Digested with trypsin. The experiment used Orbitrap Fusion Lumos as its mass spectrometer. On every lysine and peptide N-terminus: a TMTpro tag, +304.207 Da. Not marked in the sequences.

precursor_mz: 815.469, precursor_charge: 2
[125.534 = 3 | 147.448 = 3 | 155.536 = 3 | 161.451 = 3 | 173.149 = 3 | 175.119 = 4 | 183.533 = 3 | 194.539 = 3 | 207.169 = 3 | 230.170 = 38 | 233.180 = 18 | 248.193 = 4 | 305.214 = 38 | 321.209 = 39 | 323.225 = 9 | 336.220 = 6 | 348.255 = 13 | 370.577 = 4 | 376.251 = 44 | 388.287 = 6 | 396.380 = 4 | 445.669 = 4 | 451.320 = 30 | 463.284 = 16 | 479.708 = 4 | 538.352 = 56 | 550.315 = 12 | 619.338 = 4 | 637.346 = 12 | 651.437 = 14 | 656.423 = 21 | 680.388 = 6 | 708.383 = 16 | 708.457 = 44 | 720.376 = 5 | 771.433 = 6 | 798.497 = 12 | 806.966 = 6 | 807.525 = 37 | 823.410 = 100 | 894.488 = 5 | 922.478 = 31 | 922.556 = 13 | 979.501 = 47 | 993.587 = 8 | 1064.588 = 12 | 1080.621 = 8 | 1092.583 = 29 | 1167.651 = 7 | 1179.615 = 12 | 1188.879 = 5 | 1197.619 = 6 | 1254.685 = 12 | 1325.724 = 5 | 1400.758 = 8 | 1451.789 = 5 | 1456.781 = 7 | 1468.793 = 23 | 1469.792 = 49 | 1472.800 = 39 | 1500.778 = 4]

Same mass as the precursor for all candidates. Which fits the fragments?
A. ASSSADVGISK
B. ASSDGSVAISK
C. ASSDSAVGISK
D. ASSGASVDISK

ASSSADVGISK, labeled A. Matched ions (b and y): 20 for A, 12 for B, 16 for C and 12 for D.

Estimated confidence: confident
Fragment annotation:
- 305.21: whole tag
- 348.26: a1
- 376.25: b1
- 451.32: y1
- 463.28: b2
- 538.35: y2
- 550.32: b3
- 619.34: b4-H2O
- 637.35: b4
- 651.44: y3
- 680.39: a5
- 708.38: b5
- 708.46: y4
- 807.53: y5
- 823.41: b6
- 894.49: a7
- 922.48: b7
- 922.56: y6
- 979.50: b8
- 993.59: y7
- 1064.59: a9
- 1080.62: y8
- 1092.58: b9
- 1167.65: y9
- 1179.62: b10
- 1254.69: y10